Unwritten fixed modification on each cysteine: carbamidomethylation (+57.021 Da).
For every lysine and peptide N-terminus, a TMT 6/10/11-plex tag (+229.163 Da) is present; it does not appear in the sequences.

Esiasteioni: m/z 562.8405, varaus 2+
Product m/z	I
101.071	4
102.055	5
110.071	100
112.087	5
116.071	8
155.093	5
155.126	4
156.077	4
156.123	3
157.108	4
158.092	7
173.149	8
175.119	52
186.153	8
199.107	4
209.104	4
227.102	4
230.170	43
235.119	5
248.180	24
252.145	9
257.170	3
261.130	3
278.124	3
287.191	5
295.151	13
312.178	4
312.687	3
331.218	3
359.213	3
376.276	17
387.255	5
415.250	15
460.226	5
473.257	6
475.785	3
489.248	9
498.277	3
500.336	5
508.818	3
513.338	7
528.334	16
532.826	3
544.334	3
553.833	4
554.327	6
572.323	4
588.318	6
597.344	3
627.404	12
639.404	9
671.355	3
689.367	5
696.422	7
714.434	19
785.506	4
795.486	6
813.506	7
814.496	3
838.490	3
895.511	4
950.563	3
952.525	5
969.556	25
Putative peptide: GQIVSVHR
P(correct): 99%
Could also be: none
Modifications: only the fixed ones
Precursor error: -0.0 ppm
Bond coverage: 7 of 7
Order not fixed by the main ion series: none
Peak labels: 101.071 -> Imm-Q, 110.071 -> Imm-H, 112.087 -> Imm-R-NH3, 157.108 -> y1-H2O, 158.092 -> y1-NH3, 175.119 -> y1, 230.170 -> whole tag, 287.191 -> b1, 295.151 -> y2-NH3, 312.178 -> y2, 387.255 -> a2, 415.250 -> b2, 475.785 -> b7++, 498.277 -> y4, 500.336 -> a3, 528.334 -> b3, 553.833 -> prec-H2O++, 554.327 -> prec-NH3++, 597.344 -> y5, 627.404 -> b4, 696.422 -> b5-H2O, 714.434 -> b5, 785.506 -> a6, 795.486 -> b6-H2O, 813.506 -> b6, 838.490 -> y7, 950.563 -> b7

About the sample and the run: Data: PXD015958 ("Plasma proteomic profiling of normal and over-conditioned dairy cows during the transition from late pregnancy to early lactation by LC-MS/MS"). The sample analysed here came from Bos taurus. The study asks how the plasma proteome of dairy cows changes during the transition from late pregnancy to early lactation, and whether it differs between over-conditioned (high body condition score) and normal cows. Plasma from 5 cows per group at days -49, +7 and +21 relative to calving was measured by TMT 10plex quantitative proteomics, with a pooled internal standard in each plex. Sample details: strain: Holstein; material: blood plasma. Peptides were produced with trypsin as the protease. Instrument: Q Exactive Plus.